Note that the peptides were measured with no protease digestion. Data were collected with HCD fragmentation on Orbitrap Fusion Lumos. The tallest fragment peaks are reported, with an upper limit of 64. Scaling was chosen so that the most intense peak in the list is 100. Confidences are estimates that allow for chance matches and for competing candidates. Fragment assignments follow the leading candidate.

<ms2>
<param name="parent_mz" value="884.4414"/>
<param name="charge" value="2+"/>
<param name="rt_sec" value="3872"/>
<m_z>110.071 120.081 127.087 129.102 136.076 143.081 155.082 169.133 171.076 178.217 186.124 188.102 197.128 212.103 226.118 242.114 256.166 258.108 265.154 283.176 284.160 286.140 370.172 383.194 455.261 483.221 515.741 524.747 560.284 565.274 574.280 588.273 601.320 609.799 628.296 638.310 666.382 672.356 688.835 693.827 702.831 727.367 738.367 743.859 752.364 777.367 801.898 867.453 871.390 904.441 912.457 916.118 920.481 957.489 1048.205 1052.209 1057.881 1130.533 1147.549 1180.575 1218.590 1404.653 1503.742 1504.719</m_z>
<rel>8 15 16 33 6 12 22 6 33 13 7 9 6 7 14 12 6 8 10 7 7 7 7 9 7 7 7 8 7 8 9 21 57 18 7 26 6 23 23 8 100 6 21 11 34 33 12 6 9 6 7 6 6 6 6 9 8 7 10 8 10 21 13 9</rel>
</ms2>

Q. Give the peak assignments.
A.
* 265.154 = y2
* 186.124 = b2
* 777.367 = b7
* 524.747 = b10^2
* 1147.549 = b11
* 574.280 = b11^2
* 1218.590 = b12
* 609.799 = b12^2
* 638.310 = b13^2
* 1404.653 = b14
* 702.831 = b14^2
* 752.364 = b15^2
* 801.898 = b16^2
* 565.274 = b5-H2O
* 515.741 = b10-H2O^2
* 1130.533 = b11-NH3
* 693.827 = b14-H2O^2
* 258.108 = AGE internal
* 286.140 = GEV internal
* 110.071 = imm. H
* 120.081 = imm. F
* 136.076 = imm. Y

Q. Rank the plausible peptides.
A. KGYSFGHPSSVAGEVVF
Posterior probability: 99%
Next best: none

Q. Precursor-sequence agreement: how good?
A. Computed m/z 884.4387, giving +3.1 ppm error.

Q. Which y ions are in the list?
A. y2.

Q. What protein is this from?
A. Carbamoyl-phosphate synthase [ammonia], mitochondrial (CPS1, P31327), residues 57 to 73.

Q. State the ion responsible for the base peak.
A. That peak, m/z 702.831, is b14^2: the first 14 residues (KGYSFGHPSSVAGE), charge 2+.